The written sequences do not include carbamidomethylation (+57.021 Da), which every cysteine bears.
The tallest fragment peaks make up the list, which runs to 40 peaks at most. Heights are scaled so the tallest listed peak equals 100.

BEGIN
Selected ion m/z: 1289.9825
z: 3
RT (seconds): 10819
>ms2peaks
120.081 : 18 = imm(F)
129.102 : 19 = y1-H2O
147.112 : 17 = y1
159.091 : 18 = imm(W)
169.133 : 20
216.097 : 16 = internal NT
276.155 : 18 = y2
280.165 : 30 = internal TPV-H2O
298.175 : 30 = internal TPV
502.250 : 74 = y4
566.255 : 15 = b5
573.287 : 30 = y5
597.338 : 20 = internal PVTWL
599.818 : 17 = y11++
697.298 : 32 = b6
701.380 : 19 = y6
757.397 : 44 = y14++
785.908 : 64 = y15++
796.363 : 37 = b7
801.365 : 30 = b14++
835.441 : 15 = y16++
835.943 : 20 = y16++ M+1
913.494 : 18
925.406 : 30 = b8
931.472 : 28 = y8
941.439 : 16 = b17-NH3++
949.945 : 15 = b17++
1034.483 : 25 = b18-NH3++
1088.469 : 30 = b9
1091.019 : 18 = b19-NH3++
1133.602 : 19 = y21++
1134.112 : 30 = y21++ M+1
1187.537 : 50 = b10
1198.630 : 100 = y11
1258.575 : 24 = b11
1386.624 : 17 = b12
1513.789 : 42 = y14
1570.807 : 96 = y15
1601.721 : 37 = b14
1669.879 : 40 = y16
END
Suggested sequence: EALDHMVEYVAQNTPVTWLVGPFAPGITEKAPEEK selected as M+1 (confidence 0.90)
Chemical formula: C176H268N42O54S; Theoretical neutral mass: 3865.9237 Da; Matched intensity: 97%; Protein: Perilipin-3 (PLIN3, O60664); Organism: Homo sapiens; Residues the ladder does not order: E1-H5, N13-T14, P15-T17, W18-L19, P22-A24, P25-I27, T28-E29, P32-E33

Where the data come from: Sample organism: Homo sapiens. Sample conditions: method: strong cation exchange fractionation; extract: strong cation exchange peptide fraction; fraction: SCX fraction X. Proteolysis was carried out with trypsin. Ion dissociation was performed by HCD.